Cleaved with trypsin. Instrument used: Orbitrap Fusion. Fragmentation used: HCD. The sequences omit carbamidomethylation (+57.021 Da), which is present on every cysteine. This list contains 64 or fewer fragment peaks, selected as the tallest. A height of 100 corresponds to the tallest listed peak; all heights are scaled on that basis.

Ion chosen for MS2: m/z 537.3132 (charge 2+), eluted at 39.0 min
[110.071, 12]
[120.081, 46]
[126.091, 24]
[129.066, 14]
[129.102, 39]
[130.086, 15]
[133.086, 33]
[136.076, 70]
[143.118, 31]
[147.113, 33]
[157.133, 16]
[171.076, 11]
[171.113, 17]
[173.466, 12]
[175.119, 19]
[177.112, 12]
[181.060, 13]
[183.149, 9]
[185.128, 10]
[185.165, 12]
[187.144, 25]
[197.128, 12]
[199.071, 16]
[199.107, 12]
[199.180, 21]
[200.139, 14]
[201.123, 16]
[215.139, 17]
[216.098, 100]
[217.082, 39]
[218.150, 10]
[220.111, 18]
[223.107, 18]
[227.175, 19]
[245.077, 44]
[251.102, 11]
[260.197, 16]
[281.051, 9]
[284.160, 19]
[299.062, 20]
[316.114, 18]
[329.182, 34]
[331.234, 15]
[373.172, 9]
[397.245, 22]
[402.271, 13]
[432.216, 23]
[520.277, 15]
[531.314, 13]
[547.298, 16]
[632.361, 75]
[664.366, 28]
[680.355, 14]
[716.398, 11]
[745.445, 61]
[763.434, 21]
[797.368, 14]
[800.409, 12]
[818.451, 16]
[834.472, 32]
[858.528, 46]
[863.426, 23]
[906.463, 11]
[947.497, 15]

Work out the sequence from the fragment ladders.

The precursor appears at m/z 537.3132 with charge 2+; its neutral mass is 1072.612 Da.

y fragments, read from the C-terminus, starting with one water and one proton (19.018):
y1 147.113: +128.095 = K
y2 260.197: +113.084 = L/I
y3 331.234: +71.037 = A
y4 402.271: +71.037 = A
y5 531.314: +129.043 = E
y6 632.361: +101.047 = T
y7 745.445: +113.084 = L/I
y8 858.528: +113.083 = L/I
Whole peptide (MH+) minus the last y ion: 215.09 = possibly N + T, or Q + S (order not shown)

b-ion series, N-terminus onward, starting at 1.007 (a proton):
b2 216.098: +215.091 = possibly N + T, or Q + S (order not shown)
b3 329.182: +113.084 = L/I

Combined: {215.091}LLTEAALK. These steps give only the mass of each gap. L stands for leucine or isoleucine, which have the same mass.

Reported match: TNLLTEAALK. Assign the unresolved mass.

TN accounts for the 215.091 gap (calc. 215.091).
The peptide's calculated mass is 1072.613 Da.

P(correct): 99%
Identified fragments: 129.102 -> y1-H2O; 130.086 -> y1-NH3; 147.113 -> y1; 199.071 -> b2-NH3; 216.098 -> b2; 260.197 -> y2; 329.182 -> b3; 331.234 -> y3; 373.172 -> int(TEAA); 402.271 -> y4; 531.314 -> y5; 632.361 -> y6; 745.445 -> y7; 858.528 -> y8